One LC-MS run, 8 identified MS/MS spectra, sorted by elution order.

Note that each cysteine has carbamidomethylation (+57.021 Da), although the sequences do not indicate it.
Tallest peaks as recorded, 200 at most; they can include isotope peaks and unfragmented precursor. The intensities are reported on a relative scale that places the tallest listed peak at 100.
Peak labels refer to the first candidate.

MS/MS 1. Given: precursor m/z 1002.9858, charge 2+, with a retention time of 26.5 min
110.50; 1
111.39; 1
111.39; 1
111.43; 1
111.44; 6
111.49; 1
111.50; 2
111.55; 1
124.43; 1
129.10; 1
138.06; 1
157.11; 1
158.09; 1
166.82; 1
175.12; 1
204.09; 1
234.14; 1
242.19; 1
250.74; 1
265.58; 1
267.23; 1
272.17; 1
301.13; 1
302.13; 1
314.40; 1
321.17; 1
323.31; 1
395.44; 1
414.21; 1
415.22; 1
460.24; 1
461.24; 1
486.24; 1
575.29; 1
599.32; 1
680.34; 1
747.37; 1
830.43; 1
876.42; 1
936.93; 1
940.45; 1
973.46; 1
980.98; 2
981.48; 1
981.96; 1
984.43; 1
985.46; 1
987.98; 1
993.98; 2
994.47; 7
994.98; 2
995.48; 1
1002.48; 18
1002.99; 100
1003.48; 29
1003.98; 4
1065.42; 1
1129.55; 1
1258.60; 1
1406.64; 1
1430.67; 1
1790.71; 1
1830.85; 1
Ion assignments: y1-H2O (157.11), y1-NH3 (158.09), y1 (175.12), int(TAE) (302.13), y4-NH3 (414.21), b5 (486.24), y6 (575.29), b6 (599.32), b14^2 (680.34), y8 (747.37), y9 (876.42), precursor-H2O^2 (993.98), precursor-NH3^2 (994.47), precursor-NH3^2+i (994.98), precursor-NH3^2+2i (995.48), precursor^2 (1002.99), precursor^2+i (1003.48), precursor^2+2i (1003.98), b12 (1129.55), b13 (1258.60), y15 (1406.64), b15 (1430.67), b20 (1830.85)
ID: RAGNSLAASTAEETAGSAQGR
Assignment confidence: 90%
Alternatives: none found
Error: -2.5 ppm | Bonds covered: 7 of 20

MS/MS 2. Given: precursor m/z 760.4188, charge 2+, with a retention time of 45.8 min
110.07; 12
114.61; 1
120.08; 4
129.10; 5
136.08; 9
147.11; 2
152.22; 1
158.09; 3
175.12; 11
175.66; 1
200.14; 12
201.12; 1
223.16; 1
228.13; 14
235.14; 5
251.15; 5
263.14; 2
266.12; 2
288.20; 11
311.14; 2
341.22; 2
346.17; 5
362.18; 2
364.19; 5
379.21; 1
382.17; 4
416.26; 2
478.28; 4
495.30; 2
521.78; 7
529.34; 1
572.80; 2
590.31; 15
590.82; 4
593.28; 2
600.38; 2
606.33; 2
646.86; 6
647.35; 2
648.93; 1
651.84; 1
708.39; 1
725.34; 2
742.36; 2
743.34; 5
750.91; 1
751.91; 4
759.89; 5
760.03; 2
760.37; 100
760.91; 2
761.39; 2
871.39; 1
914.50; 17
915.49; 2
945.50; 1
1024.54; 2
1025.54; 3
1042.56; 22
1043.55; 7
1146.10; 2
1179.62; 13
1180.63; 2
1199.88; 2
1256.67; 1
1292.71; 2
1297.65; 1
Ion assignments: imm H (110.07), y1-NH3 (158.09), y1 (175.12), a2 (200.14), int(LH-CO) (223.16), b2 (228.13), int(LH) (251.15), int(HQ) (266.12), b3 (341.22), int(LHQ) (379.21), y3 (416.26), b4 (478.28), y9^2 (521.78), y4 (529.34), y10^2 (590.31), y10^2+i (590.82), y5 (600.38), b5 (606.33), y11^2 (646.86), y11^2+i (647.35), precursor-NH3^2 (751.91), y8 (914.50), y9-H2O (1024.54), y9-NH3 (1025.54), y9 (1042.56), y10 (1179.62), y10+i (1180.63), y11 (1292.71)
ID: NILHQGQEAILQR
Assignment confidence: 99%
Alternatives: none found
Error: -2.4 ppm | Bonds covered: 8 of 12

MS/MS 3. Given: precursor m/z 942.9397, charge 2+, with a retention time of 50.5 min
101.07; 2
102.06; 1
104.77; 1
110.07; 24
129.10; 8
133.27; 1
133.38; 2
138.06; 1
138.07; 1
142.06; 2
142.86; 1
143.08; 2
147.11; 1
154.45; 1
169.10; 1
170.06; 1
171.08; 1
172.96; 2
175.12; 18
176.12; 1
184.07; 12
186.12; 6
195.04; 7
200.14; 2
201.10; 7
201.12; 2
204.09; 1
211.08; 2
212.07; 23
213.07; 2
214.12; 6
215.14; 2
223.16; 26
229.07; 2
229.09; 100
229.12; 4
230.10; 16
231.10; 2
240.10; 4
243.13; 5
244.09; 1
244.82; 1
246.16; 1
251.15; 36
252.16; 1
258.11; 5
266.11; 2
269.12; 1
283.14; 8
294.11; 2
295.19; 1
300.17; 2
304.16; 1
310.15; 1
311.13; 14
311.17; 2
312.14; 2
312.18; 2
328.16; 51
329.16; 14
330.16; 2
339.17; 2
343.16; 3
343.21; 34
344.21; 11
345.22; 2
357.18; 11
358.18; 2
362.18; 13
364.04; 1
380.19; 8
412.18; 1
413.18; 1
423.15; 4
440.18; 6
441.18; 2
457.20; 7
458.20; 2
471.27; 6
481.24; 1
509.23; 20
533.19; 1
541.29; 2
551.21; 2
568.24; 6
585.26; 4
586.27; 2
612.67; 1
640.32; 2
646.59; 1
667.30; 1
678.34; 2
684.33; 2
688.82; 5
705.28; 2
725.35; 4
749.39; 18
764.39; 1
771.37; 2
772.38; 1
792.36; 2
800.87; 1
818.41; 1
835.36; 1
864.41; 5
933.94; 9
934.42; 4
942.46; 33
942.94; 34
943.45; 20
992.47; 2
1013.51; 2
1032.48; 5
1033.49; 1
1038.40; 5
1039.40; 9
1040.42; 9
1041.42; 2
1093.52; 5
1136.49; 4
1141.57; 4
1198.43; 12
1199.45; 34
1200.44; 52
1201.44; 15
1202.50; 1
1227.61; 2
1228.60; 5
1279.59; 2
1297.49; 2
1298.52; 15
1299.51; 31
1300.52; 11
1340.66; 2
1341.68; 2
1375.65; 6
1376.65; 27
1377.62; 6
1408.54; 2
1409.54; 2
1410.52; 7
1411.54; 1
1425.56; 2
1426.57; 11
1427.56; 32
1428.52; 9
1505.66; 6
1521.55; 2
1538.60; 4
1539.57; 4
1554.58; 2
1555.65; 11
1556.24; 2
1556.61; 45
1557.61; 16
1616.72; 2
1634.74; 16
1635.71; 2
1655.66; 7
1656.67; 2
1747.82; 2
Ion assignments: imm E (102.06), imm H (110.07), y1-H2O (129.10), y1 (147.11), a2 (223.16), b2 (251.15), b2+i (252.16), b3-H2O (362.18), b3 (380.19), b9^2 (481.24), b8 (864.41), precursor-H2O^2 (933.94), precursor-NH3^2 (934.42), precursor^2 (942.94), precursor^2+i (943.45), y14 (1505.66), y15-H2O (1616.72), y15 (1634.74), y16 (1747.82)
ID: HLELAGENPSSDINCTK
Assignment confidence: 90%
Alternatives: none found
Error: -1.9 ppm | Bonds covered: 6 of 16

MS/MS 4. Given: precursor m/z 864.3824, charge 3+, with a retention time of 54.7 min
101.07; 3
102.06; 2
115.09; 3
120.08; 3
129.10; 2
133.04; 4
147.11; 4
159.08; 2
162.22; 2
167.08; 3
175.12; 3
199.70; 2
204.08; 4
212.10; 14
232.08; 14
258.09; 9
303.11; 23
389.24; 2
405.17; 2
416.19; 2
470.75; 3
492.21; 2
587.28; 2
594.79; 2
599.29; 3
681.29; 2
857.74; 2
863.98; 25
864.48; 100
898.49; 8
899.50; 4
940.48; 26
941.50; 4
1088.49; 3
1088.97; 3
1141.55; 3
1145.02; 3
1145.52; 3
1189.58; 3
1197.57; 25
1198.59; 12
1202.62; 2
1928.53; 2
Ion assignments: imm Q (101.07), imm E (102.06), y1-H2O (129.10), imm C(cam) (133.04), y1 (147.11), a2 (204.08), b2 (232.08), int(PC) (258.09), b3 (303.11), y3 (389.24), b4 (416.19), y8^2 (470.75), y10^2 (599.29), y8 (940.48), y20^2 (1088.49), y21^2 (1145.02), y21^2+i (1145.52), y10 (1197.57)
ID: ACALGSEQSGSSCVPCPPGHYIEK
Assignment confidence: 90%
Alternatives: none found
Error: +0.1 ppm | Bonds covered: 7 of 23

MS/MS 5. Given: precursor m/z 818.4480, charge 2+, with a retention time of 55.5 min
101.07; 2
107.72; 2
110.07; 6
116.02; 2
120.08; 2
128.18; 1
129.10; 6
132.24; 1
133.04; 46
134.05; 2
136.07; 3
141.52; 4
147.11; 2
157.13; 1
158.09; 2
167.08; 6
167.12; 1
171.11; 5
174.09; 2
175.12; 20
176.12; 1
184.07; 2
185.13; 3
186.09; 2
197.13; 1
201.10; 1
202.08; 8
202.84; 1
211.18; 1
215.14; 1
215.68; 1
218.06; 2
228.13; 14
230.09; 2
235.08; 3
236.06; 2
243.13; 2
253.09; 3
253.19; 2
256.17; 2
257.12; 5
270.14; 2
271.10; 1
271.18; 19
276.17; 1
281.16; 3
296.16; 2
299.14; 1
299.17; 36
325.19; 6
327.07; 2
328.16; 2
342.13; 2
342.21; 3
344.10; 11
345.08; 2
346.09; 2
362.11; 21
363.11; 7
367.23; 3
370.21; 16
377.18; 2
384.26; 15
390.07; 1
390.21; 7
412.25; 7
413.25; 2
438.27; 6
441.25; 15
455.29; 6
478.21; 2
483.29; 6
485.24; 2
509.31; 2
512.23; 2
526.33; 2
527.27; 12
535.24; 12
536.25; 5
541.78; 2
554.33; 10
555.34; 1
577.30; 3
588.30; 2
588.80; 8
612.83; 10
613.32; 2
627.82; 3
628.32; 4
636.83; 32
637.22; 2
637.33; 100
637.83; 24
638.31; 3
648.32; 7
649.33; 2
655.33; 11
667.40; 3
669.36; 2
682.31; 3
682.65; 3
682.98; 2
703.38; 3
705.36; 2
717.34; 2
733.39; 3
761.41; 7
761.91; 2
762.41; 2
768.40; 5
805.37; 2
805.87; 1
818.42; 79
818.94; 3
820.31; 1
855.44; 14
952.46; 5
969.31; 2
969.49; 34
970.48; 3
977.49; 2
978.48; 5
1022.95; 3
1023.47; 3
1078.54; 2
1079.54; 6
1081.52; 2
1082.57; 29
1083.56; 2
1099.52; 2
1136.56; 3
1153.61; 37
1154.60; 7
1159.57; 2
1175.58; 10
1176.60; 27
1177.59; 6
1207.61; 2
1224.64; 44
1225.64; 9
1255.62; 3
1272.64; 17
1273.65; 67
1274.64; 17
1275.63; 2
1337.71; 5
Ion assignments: imm Q (101.07), imm H (110.07), int(AI-CO) (157.13), y1-NH3 (158.09), b2 (171.11), y1 (175.12), y1+i (176.12), int(AI) (185.13), int(GGA) (186.09), b3 (228.13), int(AIA) (256.17), a4 (271.18), y2 (276.17), b4-H2O (281.16), b4 (299.17), int(AAIN) (370.21), a5 (384.26), y3 (390.21), b5 (412.25), a6 (455.29), b6 (483.29), y8^2 (485.24), a7 (526.33), y4 (527.27), y9^2 (541.78), b7 (554.33), b7+i (555.34), y10^2 (577.30), y11^2 (612.83), y5-H2O (637.33), y5-NH3 (638.31), y5 (655.33), y12^2 (669.36), y14^2 (733.39), y15^2 (761.91), y15^2+i (762.41), y6 (768.40), y7 (855.44), y8-NH3 (952.46), y8 (969.49), y8+i (970.48), y9 (1082.57), y10 (1153.61), y11-NH3 (1207.61), y11 (1224.64), y11+i (1225.64), y12 (1337.71)
ID: LGGAIAAINSIQHNTR
Assignment confidence: 99%
Alternatives: none found
Error: -2.3 ppm | Bonds covered: 15 of 15
Another precursor seems to contribute: NSCPPTSELLGTSDR (2+, m/z 817.38): b2 (202.08), b3 (362.11), y3 (377.18), y5 (535.24), y7 (761.41), y9 (977.49), y10 (1078.54), y11 (1175.58), y12 (1272.64)

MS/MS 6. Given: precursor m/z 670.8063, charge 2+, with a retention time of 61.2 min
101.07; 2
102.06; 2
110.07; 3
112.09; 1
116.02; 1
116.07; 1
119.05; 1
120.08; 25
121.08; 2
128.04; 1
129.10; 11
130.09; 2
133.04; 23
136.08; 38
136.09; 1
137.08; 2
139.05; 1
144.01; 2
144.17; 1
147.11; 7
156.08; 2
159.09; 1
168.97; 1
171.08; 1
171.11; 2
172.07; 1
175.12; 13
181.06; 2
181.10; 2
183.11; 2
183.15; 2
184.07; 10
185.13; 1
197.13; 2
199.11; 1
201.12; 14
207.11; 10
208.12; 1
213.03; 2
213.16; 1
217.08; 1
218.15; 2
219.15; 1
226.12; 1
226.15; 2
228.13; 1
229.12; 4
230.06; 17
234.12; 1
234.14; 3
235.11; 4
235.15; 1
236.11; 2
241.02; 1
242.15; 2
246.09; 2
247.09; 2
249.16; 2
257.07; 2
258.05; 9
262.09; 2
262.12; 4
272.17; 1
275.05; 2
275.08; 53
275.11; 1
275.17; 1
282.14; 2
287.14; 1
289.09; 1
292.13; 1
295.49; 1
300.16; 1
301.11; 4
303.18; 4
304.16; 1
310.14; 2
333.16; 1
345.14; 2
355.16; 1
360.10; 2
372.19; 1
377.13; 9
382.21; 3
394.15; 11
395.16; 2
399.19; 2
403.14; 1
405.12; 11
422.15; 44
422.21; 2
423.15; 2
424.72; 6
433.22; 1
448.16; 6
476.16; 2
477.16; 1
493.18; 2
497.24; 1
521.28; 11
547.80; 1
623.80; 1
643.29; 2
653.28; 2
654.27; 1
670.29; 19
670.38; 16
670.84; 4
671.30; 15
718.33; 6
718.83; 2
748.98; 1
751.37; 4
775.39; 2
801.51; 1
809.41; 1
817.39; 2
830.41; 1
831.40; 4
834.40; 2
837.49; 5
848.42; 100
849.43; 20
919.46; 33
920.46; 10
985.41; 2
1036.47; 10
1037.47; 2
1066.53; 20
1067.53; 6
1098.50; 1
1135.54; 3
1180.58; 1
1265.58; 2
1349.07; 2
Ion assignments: imm Q (101.07), imm E (102.06), imm R-NH3 (112.09), imm F (120.08), imm F+i (121.08), a1 (133.04), int(PT-CO) (171.11), y1 (175.12), int(PT-H2O) (181.10), int(PT) (199.11), int(NF-CO) (234.12), a2 (247.09), b2-H2O (257.07), b2-NH3 (258.05), int(NF) (262.12), b2 (275.08), y2 (303.18), int(NFA) (333.16), a3 (394.15), a3+i (395.16), int(APTE) (399.19), b3-NH3 (405.12), b3 (422.15), b3+i (423.15), y7^2 (424.72), y3-NH3 (433.22), b4-NH3 (476.16), b4 (493.18), y4 (521.28), y6 (751.37), y7-H2O (830.41), y7-NH3 (831.40), y7 (848.42), y7+i (849.43), y8 (919.46), y8+i (920.46), y9 (1066.53), y9+i (1067.53), y10 (1180.58)
ID: CNFAPTEAFQR
Assignment confidence: 99%
Alternatives: none found
Error: +0.1 ppm | Bonds covered: 8 of 10

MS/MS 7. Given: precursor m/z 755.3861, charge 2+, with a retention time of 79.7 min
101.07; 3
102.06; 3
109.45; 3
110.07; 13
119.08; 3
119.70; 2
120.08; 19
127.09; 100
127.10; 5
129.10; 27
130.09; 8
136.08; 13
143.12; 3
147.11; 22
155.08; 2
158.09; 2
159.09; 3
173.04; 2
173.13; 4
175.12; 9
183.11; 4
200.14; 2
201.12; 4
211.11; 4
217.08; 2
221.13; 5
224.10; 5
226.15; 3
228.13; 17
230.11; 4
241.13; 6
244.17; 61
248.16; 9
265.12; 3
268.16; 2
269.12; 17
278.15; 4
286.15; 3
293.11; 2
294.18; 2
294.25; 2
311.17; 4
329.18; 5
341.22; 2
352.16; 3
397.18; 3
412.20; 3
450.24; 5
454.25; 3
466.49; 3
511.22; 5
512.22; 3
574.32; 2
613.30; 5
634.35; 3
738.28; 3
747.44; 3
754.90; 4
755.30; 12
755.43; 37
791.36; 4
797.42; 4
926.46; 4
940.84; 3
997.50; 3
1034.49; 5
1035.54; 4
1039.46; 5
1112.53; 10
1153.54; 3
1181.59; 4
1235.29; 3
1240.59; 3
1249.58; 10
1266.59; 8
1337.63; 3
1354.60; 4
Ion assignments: imm F (120.08), y1-H2O (129.10), y1-NH3 (130.09), y1 (147.11), a2 (200.14), b2-NH3 (211.11), y2-H2O (226.15), b2 (228.13), y2 (244.17), b3-H2O (311.17), b3 (329.18), y5 (634.35), y6 (747.44), y10 (1181.59), b11-NH3 (1249.58), b11 (1266.59)
ID: LNTFGDDIFKDPK
Assignment confidence: 99%
Alternatives: none found
Error: +4.3 ppm | Bonds covered: 6 of 12

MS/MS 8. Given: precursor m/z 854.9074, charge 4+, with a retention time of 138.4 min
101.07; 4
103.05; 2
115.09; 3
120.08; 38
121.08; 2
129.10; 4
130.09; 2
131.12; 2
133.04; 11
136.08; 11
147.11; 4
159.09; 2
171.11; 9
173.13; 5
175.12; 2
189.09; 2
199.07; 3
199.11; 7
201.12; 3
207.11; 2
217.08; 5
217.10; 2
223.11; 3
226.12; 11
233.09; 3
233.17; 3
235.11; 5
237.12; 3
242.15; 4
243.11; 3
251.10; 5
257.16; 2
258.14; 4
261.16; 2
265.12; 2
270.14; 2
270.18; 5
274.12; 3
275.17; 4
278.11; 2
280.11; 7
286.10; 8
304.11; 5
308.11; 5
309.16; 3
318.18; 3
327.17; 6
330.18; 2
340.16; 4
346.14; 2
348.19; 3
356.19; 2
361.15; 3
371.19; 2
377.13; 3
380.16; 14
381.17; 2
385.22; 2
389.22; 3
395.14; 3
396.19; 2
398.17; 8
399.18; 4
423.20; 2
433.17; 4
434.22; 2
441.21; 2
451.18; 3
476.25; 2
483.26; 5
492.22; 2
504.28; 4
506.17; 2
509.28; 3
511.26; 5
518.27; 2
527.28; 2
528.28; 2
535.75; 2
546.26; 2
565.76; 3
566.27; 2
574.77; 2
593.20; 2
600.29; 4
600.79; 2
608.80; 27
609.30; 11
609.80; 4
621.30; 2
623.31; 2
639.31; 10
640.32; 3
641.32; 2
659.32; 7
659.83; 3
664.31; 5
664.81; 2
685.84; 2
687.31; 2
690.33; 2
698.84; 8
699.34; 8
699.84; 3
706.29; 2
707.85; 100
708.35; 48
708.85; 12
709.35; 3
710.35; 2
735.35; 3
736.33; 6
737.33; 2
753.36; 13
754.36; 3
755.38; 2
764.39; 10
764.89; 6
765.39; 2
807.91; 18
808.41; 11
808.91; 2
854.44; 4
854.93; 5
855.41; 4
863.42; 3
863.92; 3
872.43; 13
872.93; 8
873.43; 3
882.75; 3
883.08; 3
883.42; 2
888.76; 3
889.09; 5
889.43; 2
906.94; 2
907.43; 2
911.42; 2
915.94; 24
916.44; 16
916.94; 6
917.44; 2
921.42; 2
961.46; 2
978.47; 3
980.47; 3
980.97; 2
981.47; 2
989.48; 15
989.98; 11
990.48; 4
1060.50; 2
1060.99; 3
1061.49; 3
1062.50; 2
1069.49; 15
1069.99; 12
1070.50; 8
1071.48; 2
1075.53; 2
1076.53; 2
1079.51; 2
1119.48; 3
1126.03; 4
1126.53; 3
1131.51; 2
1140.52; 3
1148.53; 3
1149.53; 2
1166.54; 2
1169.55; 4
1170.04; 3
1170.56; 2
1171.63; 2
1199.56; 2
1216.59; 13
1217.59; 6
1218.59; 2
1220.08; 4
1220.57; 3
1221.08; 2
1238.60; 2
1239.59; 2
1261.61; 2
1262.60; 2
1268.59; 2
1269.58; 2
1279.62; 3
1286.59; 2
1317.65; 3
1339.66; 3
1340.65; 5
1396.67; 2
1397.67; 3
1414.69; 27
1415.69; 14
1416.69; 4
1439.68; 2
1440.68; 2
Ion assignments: imm Q (101.07), imm F (120.08), imm F+i (121.08), y1-H2O (129.10), y1-NH3 (130.09), imm C(cam) (133.04), imm Y (136.08), y1 (147.11), int(PT-CO) (171.11), int(SL-CO) (173.13), int(TS) (189.09), int(SE-H2O) (199.07), int(PT) (199.11), int(SL) (201.12), int(SF-CO) (207.11), int(SE) (217.08), int(SF-H2O) (217.10), a2 (223.11), int(PQ) (226.12), b2-H2O (233.09), int(FL-CO) (233.17), int(SF) (235.11), int(LQ) (242.15), int(QN) (243.11), b2 (251.10), y2-H2O (257.16), y2-NH3 (258.14), int(FL) (261.16), int(LC) (274.12), y2 (275.17), int(CF-CO) (280.11), int(SES-H2O) (286.10), int(SES) (304.11), int(CF) (308.11), int(PQT-H2O) (309.16), int(PQT) (327.17), int(SFL-H2O) (330.18), int(QNP) (340.16), int(SFL) (348.19), int(LQN) (356.19), int(SLC) (361.15), int(CFS-H2O) (377.13), b3-H2O (380.16), b3-H2O+i (381.17), y3-H2O (385.22), int(FLQ) (389.22), int(CFS) (395.14), b3 (398.17), int(NPQT) (441.21), int(FSES) (451.18), int(SFLQ) (476.25), a4 (483.26), y4 (504.28), b4 (511.26), int(PQTSL) (527.28), y10-NH3^2 (600.29), y10-NH3^2+i (600.79), y10^2 (608.80), y10^2+i (609.30), y10^2+2i (609.80), b5-H2O (621.30), b5 (639.31), b5+i (640.32), b5+2i (641.32), y11^2 (659.32), y11^2+i (659.83), int(PQTSLC) (687.31), y12-H2O^2 (698.84), y12-NH3^2 (699.34), y12-NH3^2+i (699.84), y12^2 (707.85), y12^2+i (708.35), y12^2+2i (708.85), y12^2+3i (709.35), b6-H2O (735.35), b6-NH3 (736.33), b6-NH3+i (737.33), b6 (753.36), b6+i (754.36), y13^2 (764.39), y13^2+i (764.89), y14^2 (807.91), y14^2+i (808.41), y14^2+2i (808.91), y15-H2O^2 (863.42), y15-H2O^2+i (863.92), y15^2 (872.43), y15^2+i (872.93), y15^2+2i (873.43), y23^3 (888.76), y23^3+i (889.09), y23^3+2i (889.43), y16-H2O^2 (906.94), y16-H2O^2+i (907.43), y16^2 (915.94), y16^2+i (916.44), y16^2+2i (916.94), y16^2+3i (917.44), b8 (978.47), y17-H2O^2 (980.47), y17-H2O^2+i (980.97), y17-H2O^2+2i (981.47), y17^2 (989.48), y17^2+i (989.98), y17^2+2i (990.48), y18-H2O^2 (1060.50), y18-NH3^2 (1060.99), y18-NH3^2+i (1061.49), y18^2 (1069.49), y18^2+i (1069.99), y18^2+2i (1070.50), b9 (1079.51), y19^2 (1126.03), y19^2+i (1126.53), b10-H2O (1148.53), b10-H2O+i (1149.53), b10 (1166.54), y20^2 (1169.55), y10-NH3 (1199.56), y10 (1216.59), y10+i (1217.59), y10+2i (1218.59), y21^2 (1220.08), b11-H2O (1261.61), b11 (1279.62), y11 (1317.65), y12-NH3 (1397.67), y12 (1414.69), y12+i (1415.69), y12+2i (1416.69)
ID: YSFLQNPQTSLCFSESIPTPSNREETQQK
Assignment confidence: 99%
Alternatives: none found
Error: +0.4 ppm | Bonds covered: 20 of 28

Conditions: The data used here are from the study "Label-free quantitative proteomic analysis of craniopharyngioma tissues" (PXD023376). The sample originates from Homo sapiens. Label-free proteomic comparison of the two craniopharyngioma subtypes, adamantinomatous (ACP) and papillary (PCP), using frozen tumor tissue. Six ACP and six PCP tumors were each analysed by single-run LC-MS/MS to find subtype-associated protein changes. Conditions of this sample: material: tumor tissue; clinical group: adamantinomatous craniopharyngioma. Proteins were subjected to digestion with trypsin. Peptides were fragmented with HCD and the spectra were recorded on Q Exactive Plus.